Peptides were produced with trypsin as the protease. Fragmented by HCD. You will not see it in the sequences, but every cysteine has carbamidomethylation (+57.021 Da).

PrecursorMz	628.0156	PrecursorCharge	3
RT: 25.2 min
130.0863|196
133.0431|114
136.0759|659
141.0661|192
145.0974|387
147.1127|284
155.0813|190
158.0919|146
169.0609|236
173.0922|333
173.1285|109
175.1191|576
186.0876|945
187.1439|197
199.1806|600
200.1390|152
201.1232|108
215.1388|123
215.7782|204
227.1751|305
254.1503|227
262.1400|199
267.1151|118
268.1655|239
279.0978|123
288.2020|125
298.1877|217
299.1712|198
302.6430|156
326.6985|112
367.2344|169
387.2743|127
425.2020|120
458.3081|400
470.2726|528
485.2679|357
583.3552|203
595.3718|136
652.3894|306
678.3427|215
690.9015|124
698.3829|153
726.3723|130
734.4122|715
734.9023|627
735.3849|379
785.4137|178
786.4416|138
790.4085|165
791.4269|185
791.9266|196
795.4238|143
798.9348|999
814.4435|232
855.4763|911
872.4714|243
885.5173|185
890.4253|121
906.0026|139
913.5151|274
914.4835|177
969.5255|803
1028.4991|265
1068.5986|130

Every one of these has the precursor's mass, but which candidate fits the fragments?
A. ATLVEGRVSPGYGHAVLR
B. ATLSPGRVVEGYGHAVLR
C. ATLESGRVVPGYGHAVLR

C = ATLESGRVVPGYGHAVLR.

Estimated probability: 99%
Fragment assignments:
| m/z | ion |
|---|---|
| 136.0759 | imm. Y |
| 145.0974 | a2+ |
| 155.0813 | b2-H2O+ |
| 158.0919 | y1-NH3+ |
| 173.0922 | b2+ |
| 175.1191 | y1+ |
| 187.1439 | internal TL-CO |
| 215.1388 | internal TL |
| 254.1503 | internal VPG |
| 268.1655 | b3-H2O+ |
| 288.2020 | y2+ |
| 298.1877 | y5++ |
| 326.6985 | y6++ |
| 387.2743 | y3+ |
| 458.3081 | y4+ |
| 485.2679 | y9++ |
| 595.3718 | y5+ |
| 652.3894 | y6+ |
| 690.9015 | y13++ |
| 734.4122 | y14++ |
| 798.9348 | y15++ |
| 814.4435 | b8+ |
| 855.4763 | y16++ |
| 872.4714 | y8+ |
| 885.5173 | a9+ |
| 906.0026 | y17++ |
| 913.5151 | b9+ |
| 969.5255 | y9+ |
| 1068.5986 | y10+ |